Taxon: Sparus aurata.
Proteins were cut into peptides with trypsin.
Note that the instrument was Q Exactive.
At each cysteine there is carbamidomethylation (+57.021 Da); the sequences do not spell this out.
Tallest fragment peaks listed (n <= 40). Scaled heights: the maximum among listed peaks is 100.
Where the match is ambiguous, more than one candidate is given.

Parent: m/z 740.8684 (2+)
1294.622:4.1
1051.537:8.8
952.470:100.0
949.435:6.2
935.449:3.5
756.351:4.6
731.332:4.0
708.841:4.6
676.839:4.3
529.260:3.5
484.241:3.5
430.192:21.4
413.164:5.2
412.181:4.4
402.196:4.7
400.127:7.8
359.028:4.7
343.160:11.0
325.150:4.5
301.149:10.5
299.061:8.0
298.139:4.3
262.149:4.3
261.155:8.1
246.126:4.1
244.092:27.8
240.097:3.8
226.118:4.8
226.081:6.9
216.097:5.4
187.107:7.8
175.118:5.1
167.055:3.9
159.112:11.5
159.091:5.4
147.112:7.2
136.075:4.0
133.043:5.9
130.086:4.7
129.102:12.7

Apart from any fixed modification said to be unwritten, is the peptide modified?
None to report.

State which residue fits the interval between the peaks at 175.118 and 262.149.
Here the gap is 87.031, a match for serine (S) with its residue mass of 87.032.

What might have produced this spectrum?
SVNEVPVYTTESR
Probability correct: 0.99

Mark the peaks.
y8 952.47 | internal NE 244.09 | b4 430.19 | a2 159.11 | internal VNE 343.16 | b3 301.15 | y9 1051.54 | b2 187.11 | internal NE-18 226.08 | internal NE-28 216.10 | b4-17 413.16 | y1 175.12 | a4 402.20 | y6 756.35 | internal VNE-18 325.15 | b4-18 412.18 | y2 262.15 | y11 1294.62 | immonium Y 136.08 | y8-17 935.45 | b5 529.26